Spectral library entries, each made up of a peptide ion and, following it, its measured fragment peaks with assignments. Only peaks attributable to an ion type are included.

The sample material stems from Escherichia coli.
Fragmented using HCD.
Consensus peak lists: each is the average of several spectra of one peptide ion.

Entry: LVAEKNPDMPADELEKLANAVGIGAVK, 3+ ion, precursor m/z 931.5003
	201.088 : 129 int(AE)
	213.161 : 456 b(2)+
	246.183 : 140 y(2)+
	284.198 : 287 b(3)+
	329.184 : 129 int(AEK)
	374.243 : 296 y(4)+
	413.241 : 274 b(4)+
	443.227 : 143 int(AEKN)
	541.339 : 161 b(5)+
	544.349 : 369 y(6)+
	570.862 : 143 y(12)++
	637.372 : 172 b(6)-H2O+
	638.360 : 172 b(6)-NH3+
	643.418 : 168 y(7)+
	655.387 : 569 b(6)+
	714.456 : 137 y(8)+
	828.501 : 311 y(9)+
	860.787 : 143 y(25)+++
	867.459 : 132 b(8)+
	898.003 : 353 y(18)++
	899.538 : 621 y(10)+
	925.829 : 149 parent-NH3+++
	963.528 : 300 y(19)++
	998.503 : 274 b(9)+
	1012.625 : 487 y(11)+
	1069.569 : 999 y(21)++
	1126.591 : 475 y(22)++
	1140.722 : 228 y(12)+
	1190.634 : 201 y(23)++
	1269.761 : 194 y(13)+
	1290.673 : 200 y(25)++
	1795.010 : 162 y(18)+
P(correct): 99%

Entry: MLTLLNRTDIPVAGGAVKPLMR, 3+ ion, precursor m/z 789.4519
	169.135 : 296 int(PV-CO)
	175.120 : 194 y(1)+
	197.130 : 231 int(PV)
	217.138 : 481 a(2)+
	245.136 : 222 b(2)+
	268.167 : 172 int(PVA)
	346.182 : 142 b(3)+
	436.266 : 120 y(8)++
	464.777 : 186 y(9)++
	500.296 : 357 y(10)++
	516.300 : 451 y(4)+
	529.791 : 151 b(9)++
	634.858 : 96 b(11)++
	644.396 : 278 y(5)+
	743.467 : 241 y(6)+
	871.526 : 219 y(8)+
	898.010 : 104 y(17)++
	928.545 : 858 y(9)+
	954.555 : 137 y(18)++
	999.584 : 882 y(10)+
	1011.096 : 116 y(19)++
	1058.573 : 840 b(9)+
	1061.616 : 318 y(20)++
	1098.653 : 217 y(11)+
	1171.658 : 999 b(10)+
	1195.706 : 341 y(12)+
	1367.780 : 125 b(12)+
P(correct): 99%

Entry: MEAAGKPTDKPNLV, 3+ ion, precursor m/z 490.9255
	186.124 : 899 int(GK)
	201.087 : 91 int(EA)
	212.103 : 129 int(PN)
	233.095 : 803 a(2)+
	244.130 : 72 int(DK)
	257.161 : 187 int(AGK)
	261.090 : 458 b(2)+
	314.136 : 70 int(PTD)
	325.188 : 99 int(PNL)
	328.198 : 64 int(AAGK)
	332.128 : 101 b(3)+
	442.265 : 126 y(4)+
	570.327 : 92 y(11)++
	605.844 : 287 y(12)++
	661.360 : 80 y(13)-H2O++
	670.364 : 197 y(13)++
	685.388 : 65 y(6)+
	786.438 : 73 y(7)+
	865.477 : 86 y(8)-H2O+
	866.469 : 93 y(8)-NH3+
	883.488 : 999 y(8)+
P(correct): 99%